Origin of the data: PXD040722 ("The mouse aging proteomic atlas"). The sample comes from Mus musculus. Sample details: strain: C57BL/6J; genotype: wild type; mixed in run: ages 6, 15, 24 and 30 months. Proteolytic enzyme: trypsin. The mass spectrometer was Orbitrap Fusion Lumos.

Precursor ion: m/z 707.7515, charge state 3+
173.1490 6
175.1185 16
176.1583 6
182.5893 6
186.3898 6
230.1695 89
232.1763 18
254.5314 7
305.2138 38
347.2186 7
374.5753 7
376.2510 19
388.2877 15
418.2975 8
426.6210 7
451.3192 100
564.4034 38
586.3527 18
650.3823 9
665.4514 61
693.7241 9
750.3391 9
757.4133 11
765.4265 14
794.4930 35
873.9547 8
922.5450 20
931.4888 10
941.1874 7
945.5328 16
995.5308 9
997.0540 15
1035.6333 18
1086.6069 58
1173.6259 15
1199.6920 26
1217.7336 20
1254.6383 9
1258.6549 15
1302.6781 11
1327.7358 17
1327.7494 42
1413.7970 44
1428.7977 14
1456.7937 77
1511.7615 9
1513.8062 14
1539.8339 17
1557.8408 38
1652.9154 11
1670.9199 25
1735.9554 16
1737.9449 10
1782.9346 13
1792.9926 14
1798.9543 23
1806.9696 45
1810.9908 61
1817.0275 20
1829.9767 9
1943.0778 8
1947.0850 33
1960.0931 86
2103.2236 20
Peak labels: y1 = 451.3192, b7 = 1456.7937, y3 = 665.4514, b4 = 1086.6069, b6 = 1327.7494, tag ion = 305.2138, y2 = 564.4034, b8 = 1557.8408, y4 = 794.4930, b5 = 1199.6920, b9 = 1670.9199, y5 = 922.5450, y6 = 1035.6333, b8-H2O = 1539.8339, a7 = 1428.7977, b9-H2O = 1652.9154
Likeliest peptide: (tmtpro)-GK(tmtpro)M(diox)ELQETIK(tmtpro)
Confidence: 85%
Alternative assignments: none of these 15%
PTMs: a TMTpro tag on the N-terminus, a TMTpro tag on K2, dioxidation on M3 and a TMTpro tag on K10
Theoretical neutral mass: 2120.2333 Da
Precursor mass error: -0.3 ppm
Matched intensity: 42%
Bond coverage: 6 of 9
From protein: NADH dehydrogenase [ubiquinone] 1 alpha subcomplex subunit 6 (Ndufa6, Q9CQZ5)
Residues: 89-98
Protein's organism: Mus musculus
Stretches of unproven order: G1-E4